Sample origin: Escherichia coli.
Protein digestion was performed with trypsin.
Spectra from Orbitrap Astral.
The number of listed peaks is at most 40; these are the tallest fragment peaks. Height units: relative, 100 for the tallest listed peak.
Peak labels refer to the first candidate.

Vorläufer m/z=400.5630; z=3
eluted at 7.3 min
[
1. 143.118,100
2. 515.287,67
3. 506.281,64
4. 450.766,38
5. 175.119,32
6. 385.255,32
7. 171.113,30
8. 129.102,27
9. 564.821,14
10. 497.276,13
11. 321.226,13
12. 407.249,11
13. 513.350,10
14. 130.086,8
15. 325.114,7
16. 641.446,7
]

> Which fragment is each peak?
y1 = 175.119; y3 = 385.255; y4 = 513.350; y5 = 641.446; y5^2+ = 321.226; y7^2+ = 407.249; y8^2+ = 450.766; y9^2+ = 515.287; y10^2+ = 564.821; b2 = 171.113; y9-18^2+ = 506.281; a2 = 143.118

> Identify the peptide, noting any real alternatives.
AVESGDKKPLR [very high]

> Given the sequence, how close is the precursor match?
The theoretical value, m/z 400.5629, yields a relative error of +0.2 ppm.